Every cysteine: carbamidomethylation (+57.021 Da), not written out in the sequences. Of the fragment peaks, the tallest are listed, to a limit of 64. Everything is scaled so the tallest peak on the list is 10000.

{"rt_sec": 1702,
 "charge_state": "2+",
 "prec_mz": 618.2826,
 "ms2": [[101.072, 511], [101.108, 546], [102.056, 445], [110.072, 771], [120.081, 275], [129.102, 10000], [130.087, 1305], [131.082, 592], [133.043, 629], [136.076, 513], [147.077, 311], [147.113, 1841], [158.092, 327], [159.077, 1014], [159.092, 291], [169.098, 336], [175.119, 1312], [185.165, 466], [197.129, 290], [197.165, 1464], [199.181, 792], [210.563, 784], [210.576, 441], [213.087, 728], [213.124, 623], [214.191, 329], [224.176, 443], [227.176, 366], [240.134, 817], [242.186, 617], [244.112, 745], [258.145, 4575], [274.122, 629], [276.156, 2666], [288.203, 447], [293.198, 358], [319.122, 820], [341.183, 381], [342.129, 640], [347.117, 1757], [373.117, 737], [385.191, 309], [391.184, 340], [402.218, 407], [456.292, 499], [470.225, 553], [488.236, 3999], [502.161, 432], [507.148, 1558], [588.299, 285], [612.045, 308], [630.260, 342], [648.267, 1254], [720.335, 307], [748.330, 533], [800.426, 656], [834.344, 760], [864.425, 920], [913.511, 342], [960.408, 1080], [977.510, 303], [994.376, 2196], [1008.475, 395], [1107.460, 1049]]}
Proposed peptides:
1. KICWCPDEK (prob. 0.99)
Mods: only the fixed ones; Chemical formula: C53H82N14O16S2; Calculated mass: 1234.5475 Da; Cleavages seen: 8 of 8; Precursor neutral mass: 1234.551 Da
Interpreted peaks:
101.108 a1
102.056 E immonium
129.102 y1-18
130.087 y1-17
133.043 C(cam) immonium
147.113 y1
159.092 W immonium
213.087 internal PD
214.191 a2
224.176 b2-18
242.186 b2
258.145 y2-18
274.122 internal IC
276.156 y2
319.122 internal CW-28
342.129 internal PDE
347.117 internal CW
373.117 internal CPD
385.191 b3-17
391.184 y3
402.218 b3
470.225 y4-18
488.236 y4
502.161 internal CPDE
507.148 internal CWC
588.299 b4
630.260 y5-18
648.267 y5
720.335 a5
748.330 b5
834.344 y6
960.408 b7
994.376 y7
1107.460 y8

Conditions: In terms of species, the sample is from Macrostomum lignano. Sample details: strain: DV1; material: tail tissue; extract: deglycosylated. Proteolysis: trypsin. Fragmentation: HCD; instrument: Q Exactive.